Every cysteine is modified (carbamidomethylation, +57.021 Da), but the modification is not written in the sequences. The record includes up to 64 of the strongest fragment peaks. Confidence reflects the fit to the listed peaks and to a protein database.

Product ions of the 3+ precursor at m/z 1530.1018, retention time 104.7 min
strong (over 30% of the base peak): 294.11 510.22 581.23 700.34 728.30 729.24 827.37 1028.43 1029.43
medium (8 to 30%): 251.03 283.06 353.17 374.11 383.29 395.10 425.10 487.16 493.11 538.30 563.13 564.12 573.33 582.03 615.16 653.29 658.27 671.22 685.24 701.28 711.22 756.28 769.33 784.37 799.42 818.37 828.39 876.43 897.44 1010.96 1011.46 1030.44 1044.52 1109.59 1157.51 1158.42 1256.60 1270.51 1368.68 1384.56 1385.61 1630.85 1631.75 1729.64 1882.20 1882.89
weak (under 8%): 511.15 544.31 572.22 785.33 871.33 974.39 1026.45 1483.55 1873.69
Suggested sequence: [Carbamyl]-LHTDAFVPGQPFELQFLVLENEYQVFVNNKPICQFAHR
How sure: 0.40
Observed mass: 4587.284 Da
Matched peaks: y3 383.29; y5 658.27; y6 818.37; y8 1028.43; y10 1270.51; y11 1384.56; y12 1483.55; y13 1630.85; y16++ 1010.96; b2 294.11; b3 395.10; b4 510.22; b5 581.23; b6 728.30; b7 827.37; b10 1109.59; b5-H2O 563.13; a6 700.34; a7 799.42; b4 isotope 511.15; b5 isotope 582.03; b6 isotope 729.24; b7 isotope 828.39; y8 isotope 1029.43; y13 isotope 1631.75

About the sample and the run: Proteins were cut into peptides with trypsin. Fragmentation was carried out by HCD. The fragment scans are low resolution (about ±0.5 m/z).